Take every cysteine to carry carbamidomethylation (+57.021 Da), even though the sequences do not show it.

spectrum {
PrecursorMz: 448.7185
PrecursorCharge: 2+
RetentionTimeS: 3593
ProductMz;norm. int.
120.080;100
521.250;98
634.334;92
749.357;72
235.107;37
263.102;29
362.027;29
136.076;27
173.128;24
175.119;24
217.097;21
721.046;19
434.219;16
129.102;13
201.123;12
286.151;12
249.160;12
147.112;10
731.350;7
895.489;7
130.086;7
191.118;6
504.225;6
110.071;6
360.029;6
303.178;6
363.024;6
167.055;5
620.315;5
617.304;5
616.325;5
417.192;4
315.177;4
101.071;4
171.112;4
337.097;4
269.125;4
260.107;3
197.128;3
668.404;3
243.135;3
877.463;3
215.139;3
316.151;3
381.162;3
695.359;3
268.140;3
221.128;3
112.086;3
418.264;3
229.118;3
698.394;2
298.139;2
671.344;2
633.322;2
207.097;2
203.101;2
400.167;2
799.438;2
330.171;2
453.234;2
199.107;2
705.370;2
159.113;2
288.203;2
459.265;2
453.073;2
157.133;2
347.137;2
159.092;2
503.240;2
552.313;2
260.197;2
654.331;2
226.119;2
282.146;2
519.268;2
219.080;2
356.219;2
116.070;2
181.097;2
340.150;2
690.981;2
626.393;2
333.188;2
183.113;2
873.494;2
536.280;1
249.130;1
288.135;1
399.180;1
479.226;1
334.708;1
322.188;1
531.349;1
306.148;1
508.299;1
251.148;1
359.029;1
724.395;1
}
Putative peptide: FDISMQR, probability 99%
Modifications: none | Error: +0.3 ppm | Intensity explained: 65% | Cleavages seen: 6 of 6 | Protein match: Uncharacterized protein (g.40565, A0A1B6EX97) | Protein positions: 897-903 | Stretches of unproven order: none
Annotated peaks:
- Q immonium, 101.071
- R-NH3 immonium, 112.086
- F immonium, 120.080
- internal-IS-CO, 173.128
- y1, 175.119
- internal-IS-H2O, 183.113
- internal-IS, 201.123
- internal-SM, 219.080
- internal-DI, 229.118
- a2, 235.107
- internal-MQ, 260.107
- b2, 263.102
- y2-NH3, 286.151
- internal-DIS-H2O, 298.139
- y2, 303.178
- internal-DIS, 316.151
- internal-SMQ, 347.137
- y3-NH3, 417.192
- y3, 434.219
- y4-H2O, 503.240
- y4-NH3, 504.225
- y4, 521.250
- y5-H2O, 616.325
- y5-NH3, 617.304
- y5, 634.334
- y6-H2O, 731.350
- y6, 749.357

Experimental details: Sample details: organism: Cuerna striata; material: spermatostyles (pooled from several males); extract: SDS-PAGE gel slice, in-gel tryptic digest; fraction: gel slice 2. Protease: trypsin. Spectrometer: Orbitrap Fusion Lumos.